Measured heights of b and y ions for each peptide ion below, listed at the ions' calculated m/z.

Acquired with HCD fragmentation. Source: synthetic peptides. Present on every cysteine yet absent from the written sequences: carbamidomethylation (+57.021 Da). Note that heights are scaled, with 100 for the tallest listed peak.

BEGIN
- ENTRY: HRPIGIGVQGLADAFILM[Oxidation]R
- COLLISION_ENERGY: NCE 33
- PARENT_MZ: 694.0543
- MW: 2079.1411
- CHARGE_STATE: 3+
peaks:
175.119:33 [y_1]
281.166:4 [b_5²⁺]
294.167:35 [b_2]
322.154:6 [y_2]
337.708:6 [b_6²⁺]
366.219:65 [b_7²⁺]
415.753:28 [b_8²⁺]
435.238:19 [y_3]
479.783:49 [b_9²⁺]
504.304:9 [b_4]
508.293:100 [b_10²⁺]
548.323:26 [y_4]
561.326:14 [b_5]
564.835:22 [b_11²⁺]
600.354:16 [b_12²⁺]
657.867:15 [b_13²⁺]
674.410:23 [b_6]
693.386:11 [b_14²⁺]
695.391:27 [y_5]
731.431:76 [b_7]
766.428:32 [y_6]
830.500:60 [b_8]
845.471:6 [y_16²⁺]
881.455:44 [y_7]
952.492:61 [y_8]
958.558:15 [b_9]
1015.580:45 [b_10]
1065.576:14 [y_9]
1122.598:37 [y_10]
1128.664:7 [b_11]
1250.656:11 [y_11]
END

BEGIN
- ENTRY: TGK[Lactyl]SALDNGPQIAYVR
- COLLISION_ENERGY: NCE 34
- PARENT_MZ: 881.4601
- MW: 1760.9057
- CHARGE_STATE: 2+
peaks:
175.119:100 [y_1]
274.187:10 [y_2]
359.193:24 [b_3]
437.251:15 [y_3]
452.256:6 [y_8²⁺]
508.288:19 [y_4]
509.277:17 [y_9²⁺]
517.262:5 [b_5]
846.483:14 [y_7]
903.505:25 [y_8]
1017.548:33 [y_9]
1132.575:35 [y_10]
1245.659:26 [y_11]
1316.696:20 [y_12]
1403.728:36 [y_13]
1587.801:20 [b_15]
END

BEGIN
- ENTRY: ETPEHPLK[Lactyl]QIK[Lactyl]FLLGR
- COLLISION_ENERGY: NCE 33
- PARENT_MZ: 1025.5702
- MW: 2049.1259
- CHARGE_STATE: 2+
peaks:
175.119:8 [y_1]
231.098:3 [b_2]
232.140:7 [y_2]
328.150:2 [b_3]
345.224:6 [y_3]
458.309:4 [y_4]
594.252:11 [b_5]
605.377:6 [y_5]
728.948:7 [y_11²⁺]
797.477:11 [y_12²⁺]
805.493:6 [y_6]
910.525:18 [y_14²⁺]
918.577:8 [y_7]
961.049:4 [y_15²⁺]
1046.636:16 [y_8]
1132.563:3 [b_9]
1246.752:14 [y_9]
1359.836:8 [y_10]
1456.889:100 [y_11]
1593.948:6 [y_12]
END

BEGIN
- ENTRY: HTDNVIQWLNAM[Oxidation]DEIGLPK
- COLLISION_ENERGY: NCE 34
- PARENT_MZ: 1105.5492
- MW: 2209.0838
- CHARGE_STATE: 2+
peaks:
147.113:25 [y_1]
239.114:28 [b_2]
244.166:100 [y_2]
354.141:9 [b_3]
357.250:27 [y_3]
414.271:30 [y_4]
468.184:17 [b_4]
527.355:10 [y_5]
567.252:58 [b_5]
656.398:9 [y_6]
680.336:39 [b_6]
808.395:40 [b_7]
989.497:8 [y_9]
994.474:26 [b_8]
1103.540:8 [y_10]
1107.558:18 [b_9]
1216.624:9 [y_11]
1221.601:14 [b_10]
1292.638:14 [b_11]
1402.703:6 [y_12]
1530.762:5 [y_13]
1643.846:7 [y_14]
END